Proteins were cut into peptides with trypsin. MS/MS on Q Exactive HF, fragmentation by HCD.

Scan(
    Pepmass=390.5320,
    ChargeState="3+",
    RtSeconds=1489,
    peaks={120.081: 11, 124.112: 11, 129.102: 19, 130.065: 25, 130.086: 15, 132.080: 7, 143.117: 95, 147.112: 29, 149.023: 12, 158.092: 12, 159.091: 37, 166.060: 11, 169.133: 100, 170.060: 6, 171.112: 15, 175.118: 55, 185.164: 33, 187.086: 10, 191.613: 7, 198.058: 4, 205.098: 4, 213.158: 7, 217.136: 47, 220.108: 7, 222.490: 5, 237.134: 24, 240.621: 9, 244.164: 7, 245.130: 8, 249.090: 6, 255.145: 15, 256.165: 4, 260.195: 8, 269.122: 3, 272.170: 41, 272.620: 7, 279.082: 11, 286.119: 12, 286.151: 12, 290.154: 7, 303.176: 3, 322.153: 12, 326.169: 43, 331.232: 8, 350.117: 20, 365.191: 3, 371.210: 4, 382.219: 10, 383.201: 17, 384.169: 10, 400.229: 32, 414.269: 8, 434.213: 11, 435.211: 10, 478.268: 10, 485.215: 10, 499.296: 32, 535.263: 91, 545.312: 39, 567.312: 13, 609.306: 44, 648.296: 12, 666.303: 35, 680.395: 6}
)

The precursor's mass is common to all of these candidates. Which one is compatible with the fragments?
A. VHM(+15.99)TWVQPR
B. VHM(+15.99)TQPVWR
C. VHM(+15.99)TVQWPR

A, that is, VHM(+15.99)TWVQPR.

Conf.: high, 99%
Identified fragments: 158.092 y1-NH3, 159.091 imm W, 175.118 y1, 237.134 b2, 255.145 y2-NH3, 272.170 y2, 382.219 y3-H2O, 383.201 y3-NH3, 384.169 b3, 400.229 y3, 485.215 b4, 499.296 y4